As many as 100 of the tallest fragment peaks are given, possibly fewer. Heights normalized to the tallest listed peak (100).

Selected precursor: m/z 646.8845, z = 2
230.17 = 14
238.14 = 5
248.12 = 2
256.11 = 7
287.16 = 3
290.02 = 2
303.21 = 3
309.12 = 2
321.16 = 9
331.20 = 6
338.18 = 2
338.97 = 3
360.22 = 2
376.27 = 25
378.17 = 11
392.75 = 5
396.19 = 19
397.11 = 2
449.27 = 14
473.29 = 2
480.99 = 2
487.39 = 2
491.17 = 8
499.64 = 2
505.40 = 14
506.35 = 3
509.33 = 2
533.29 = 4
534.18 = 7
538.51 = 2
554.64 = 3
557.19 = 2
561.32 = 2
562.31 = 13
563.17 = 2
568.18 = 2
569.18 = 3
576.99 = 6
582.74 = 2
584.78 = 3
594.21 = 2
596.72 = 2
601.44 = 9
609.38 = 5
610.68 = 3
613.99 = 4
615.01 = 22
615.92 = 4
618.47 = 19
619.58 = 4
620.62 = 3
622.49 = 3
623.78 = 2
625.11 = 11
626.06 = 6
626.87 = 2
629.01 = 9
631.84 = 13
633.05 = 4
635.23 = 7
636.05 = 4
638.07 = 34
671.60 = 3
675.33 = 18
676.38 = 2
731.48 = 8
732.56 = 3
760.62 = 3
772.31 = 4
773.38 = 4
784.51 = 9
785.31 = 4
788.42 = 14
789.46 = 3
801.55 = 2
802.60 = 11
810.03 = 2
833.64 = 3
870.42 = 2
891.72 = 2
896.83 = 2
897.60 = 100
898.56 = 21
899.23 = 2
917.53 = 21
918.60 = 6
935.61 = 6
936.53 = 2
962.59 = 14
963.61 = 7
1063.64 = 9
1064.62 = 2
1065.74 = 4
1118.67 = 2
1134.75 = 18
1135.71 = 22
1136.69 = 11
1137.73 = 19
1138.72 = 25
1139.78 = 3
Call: [TMT6plex]-TC[Carbamidomethyl]ALLEK[TMT6plex] - near certain
Modified residues: a TMT 6/10/11-plex tag on the N-terminus, carbamidomethylation on C2 and a TMT 6/10/11-plex tag on K7 | Calculated mass: 1291.7576 Da | Share of listed intensity explained: 33% | Bond coverage: 6 of 6 | Protein's organism: Mus musculus | Observed mass: 1291.754 Da | Order not fixed by the main ion series: none
Ions assigned:
prec-H2O^2 638.07
y1 376.27
b6 917.53
y3 618.47
b4 675.33
y2 505.40
b5 788.42
y6 962.59
b3 562.31
y5 802.60
y5-H2O 784.51
y3-NH3 601.44
y4 731.48
b2 491.17
y6+i 963.61
b6+i 918.60
b1 331.20
y3+i 619.58
a1 303.21
b5+i 789.46
y4+i 732.56
y2+i 506.35
b2-H2O 473.29
y2-H2O 487.39
b3+i 563.17
b4+i 676.38

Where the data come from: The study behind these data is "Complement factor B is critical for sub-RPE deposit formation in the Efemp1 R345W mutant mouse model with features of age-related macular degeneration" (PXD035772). Sample origin: Mus musculus. Peptides were generated by digestion with trypsin. Measured on Orbitrap Fusion Lumos (CID). Fragment masses are of low resolution, good to about 0.5 m/z.